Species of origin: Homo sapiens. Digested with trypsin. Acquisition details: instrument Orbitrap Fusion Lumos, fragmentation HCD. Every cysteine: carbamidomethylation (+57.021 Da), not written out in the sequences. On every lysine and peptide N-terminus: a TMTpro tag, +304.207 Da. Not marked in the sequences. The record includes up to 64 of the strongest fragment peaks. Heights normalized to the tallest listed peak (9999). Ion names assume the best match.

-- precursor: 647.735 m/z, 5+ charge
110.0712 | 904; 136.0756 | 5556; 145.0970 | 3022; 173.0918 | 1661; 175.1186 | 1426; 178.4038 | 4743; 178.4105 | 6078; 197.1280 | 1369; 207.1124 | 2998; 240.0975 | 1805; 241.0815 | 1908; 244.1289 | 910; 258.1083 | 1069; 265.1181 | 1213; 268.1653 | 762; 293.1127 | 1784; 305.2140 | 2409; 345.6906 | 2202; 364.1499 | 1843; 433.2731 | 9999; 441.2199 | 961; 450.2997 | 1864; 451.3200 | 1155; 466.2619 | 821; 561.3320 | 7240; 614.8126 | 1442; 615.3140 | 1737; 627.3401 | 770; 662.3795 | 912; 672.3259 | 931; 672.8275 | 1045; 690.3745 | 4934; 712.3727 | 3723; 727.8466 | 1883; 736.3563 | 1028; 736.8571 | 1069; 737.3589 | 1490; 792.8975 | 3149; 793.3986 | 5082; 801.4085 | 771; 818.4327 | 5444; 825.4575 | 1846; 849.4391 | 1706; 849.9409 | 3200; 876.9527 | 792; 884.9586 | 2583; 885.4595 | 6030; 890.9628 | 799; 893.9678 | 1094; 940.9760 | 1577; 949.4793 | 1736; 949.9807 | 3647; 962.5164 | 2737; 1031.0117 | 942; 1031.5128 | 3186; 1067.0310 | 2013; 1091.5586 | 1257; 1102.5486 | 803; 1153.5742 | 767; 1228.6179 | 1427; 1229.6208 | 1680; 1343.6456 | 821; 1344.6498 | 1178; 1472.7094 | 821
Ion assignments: 175.1186: y1, 441.2199: y3, 712.3727: y6, 825.4575: y7, 962.5164: y8, 1091.5586: y9, 1228.6179: y10, 614.8126: y10(2+), 1343.6456: y11, 672.3259: y11(2+), 736.3563: y12(2+), 792.8975: y13(2+), 849.4391: y14(2+), 884.9586: y15(2+), 949.4793: y16(2+), 1031.0117: y17(2+), 433.2731: b1, 561.3320: b2, 690.3745: b3, 818.4327: b4, 727.8466: y12-NH3(2+), 801.4085: b4-NH3, 662.3795: a3, 145.0970: int(TA-CO), 173.0918: int(TA), 240.0975: int(QE-H2O), 244.1289: int(TAA), 258.1083: int(QE), 265.1181: int(YE-CO), 293.1127: int(YE), 364.1499: int(AYE), 110.0712: imm. H, 136.0756: imm. Y, 305.2140: tag ion, 615.3140: y10(2+) iso1, 672.8275: y11(2+) iso1, 736.8571: y12(2+) iso1, 737.3589: y12(2+) iso2, 793.3986: y13(2+) iso1, 849.9409: y14(2+) iso1, 949.9807: y16(2+) iso1, 1229.6208: y10 iso1, 1344.6498: y11 iso1
Putative peptide: QQEQLTAAYEALLQDHEHLGTLHER - 99%
Modifications: only the fixed ones | Molecular formula: C134[13C]7H221N39[15N]2O46 | Calculated monoisotopic mass: 3233.6390 Da | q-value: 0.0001 | Residues the ladder does not order: L5-A8, G20-L22, H23-E24